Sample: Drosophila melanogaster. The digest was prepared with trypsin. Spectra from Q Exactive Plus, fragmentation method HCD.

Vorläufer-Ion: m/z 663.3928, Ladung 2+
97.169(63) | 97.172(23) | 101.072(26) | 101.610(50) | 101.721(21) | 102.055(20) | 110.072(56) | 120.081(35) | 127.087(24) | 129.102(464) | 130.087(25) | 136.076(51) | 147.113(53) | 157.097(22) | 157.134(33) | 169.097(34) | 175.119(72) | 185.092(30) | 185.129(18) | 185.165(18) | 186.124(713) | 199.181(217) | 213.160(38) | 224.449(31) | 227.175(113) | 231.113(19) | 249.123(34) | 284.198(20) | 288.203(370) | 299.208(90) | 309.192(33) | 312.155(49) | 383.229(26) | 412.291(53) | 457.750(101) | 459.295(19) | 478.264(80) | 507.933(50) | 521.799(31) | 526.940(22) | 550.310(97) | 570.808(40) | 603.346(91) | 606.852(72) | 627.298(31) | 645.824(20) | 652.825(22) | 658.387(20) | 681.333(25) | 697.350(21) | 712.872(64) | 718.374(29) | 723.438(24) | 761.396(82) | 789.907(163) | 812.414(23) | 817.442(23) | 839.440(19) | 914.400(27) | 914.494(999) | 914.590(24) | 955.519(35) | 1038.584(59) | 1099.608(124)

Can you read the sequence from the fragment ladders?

Precursor m/z = 663.3928, charge = 2+, neutral mass = 1324.771 Da.

y ladder (C-terminus first), start = water + proton (19.018):
y1 175.119: +156.101 = R
y2 288.203: +113.084 = L/I
y ion 603.346: +315.143 = an open gap
y ion 718.374: +115.028 = D
y ion 817.442: +99.068 = V
y ion 914.494: +97.052 = P
y ion 1099.608: +185.114 = a gap consistent with G + K
Step from the final y ion to the whole peptide (MH+): 226.17 = perhaps L/I + L/I

b series from the N-terminal end, starting value H+ (1.007):
b2 227.175: +226.168 = perhaps L/I + L/I
b3 284.198: +57.023 = G
b4 412.291: +128.093 = K
b ion 723.438: +311.147 = an open gap
b ion 1038.584: +315.146 = an open gap
(MH+ - H2O) less the final b ion: 269.18 = a gap consistent with L/I + R

Partial sequence: [226.168]GKPVD[315.146]LR. L is written for L/I.

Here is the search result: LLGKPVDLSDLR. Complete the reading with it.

The gap of 226.168 is LL, calculated 226.168.
The gap of 315.146 is LSD, calculated 315.143.
Calculated mass 1324.771 Da; observed 1324.771 Da.

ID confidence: 99%
Ions assigned:
- y1, 175.12
- internal GK, 186.12
- a2, 199.18
- b2, 227.18
- b3, 284.20
- y2, 288.20
- internal LGK, 299.21
- internal PVD, 312.16
- b4, 412.29
- y8^2, 457.75
- y9^2, 521.80
- y10^2, 550.31
- y5, 603.35
- y11^2, 606.85
- internal PVDLSD, 627.30
- y6, 718.37
- b7, 723.44
- y7, 817.44
- y8, 914.49
- b10, 1038.58
- y10, 1099.61